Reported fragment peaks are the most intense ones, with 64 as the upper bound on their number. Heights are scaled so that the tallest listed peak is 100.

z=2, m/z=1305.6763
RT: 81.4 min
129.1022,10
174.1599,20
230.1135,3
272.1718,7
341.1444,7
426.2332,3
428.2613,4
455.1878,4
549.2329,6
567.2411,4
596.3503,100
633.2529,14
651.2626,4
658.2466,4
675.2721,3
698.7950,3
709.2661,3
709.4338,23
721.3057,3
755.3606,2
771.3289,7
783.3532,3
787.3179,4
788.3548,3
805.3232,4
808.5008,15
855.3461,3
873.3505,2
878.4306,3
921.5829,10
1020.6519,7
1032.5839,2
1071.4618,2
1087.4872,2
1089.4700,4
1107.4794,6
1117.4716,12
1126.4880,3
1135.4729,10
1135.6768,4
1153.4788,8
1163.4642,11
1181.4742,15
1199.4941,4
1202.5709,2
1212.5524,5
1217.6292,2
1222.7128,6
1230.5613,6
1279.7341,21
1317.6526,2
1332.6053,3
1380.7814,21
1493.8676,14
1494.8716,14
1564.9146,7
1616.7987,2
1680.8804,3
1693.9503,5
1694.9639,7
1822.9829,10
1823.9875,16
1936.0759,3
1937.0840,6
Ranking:
  GYNPDQIEEALTGSDVIVIPAGVPR | 0.99
Molecular formula: C115H184N30O39 | Error: +1.7 ppm | Intensity explained: 67% | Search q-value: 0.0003 | Protein match: Malate dehydrogenase (MDH1-1, Q5AMP4) | Species: Candida albicans | Precursor neutral mass: 2609.338 Da | Stretches of unproven order: G1-Q6, P20-A21, G22-V23, P24-R25
What each peak is: 272.1718 y2 +PR; 428.2613 y4 +GV; 596.3503 y6 +PA; 709.4338 y7 +I; 808.5008 y8 +V; 921.5829 y9 +I; 1020.6519 y10 +V; 1135.6768 y11 +D; 1222.7128 y12 +S; 1279.7341 y13 +G; 1380.7814 y14 +T; 1493.8676 y15 +L; 1564.9146 y16 +A; 1693.9503 y17 +E; 1822.9829 y18 +E; 1936.0759 y19 +I; 675.2721 b6; 788.3548 b7 +I; 1117.4716 b10 +EEA; 1230.5613 b11 +L; 658.2466 b6-NH3; 771.3289 b7-NH3; 1212.5524 b11-H2O; 1202.5709 a11; 341.1444 internal-PDQ; 455.1878 internal-NPDQ; 1494.8716 y15 iso1; 1694.9639 y17 iso1; 1823.9875 y18 iso1; 1937.0840 y19 iso1

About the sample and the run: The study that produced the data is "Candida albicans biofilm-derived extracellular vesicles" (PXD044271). The sample derives from Candida albicans. Sample details: strain: SC5314; material: biofilm-derived extracellular vesicles; medium: RPMI 1640 with HEPES; time: 48 h biofilm growth. The protease used was trypsin. Data acquired on Q Exactive HF.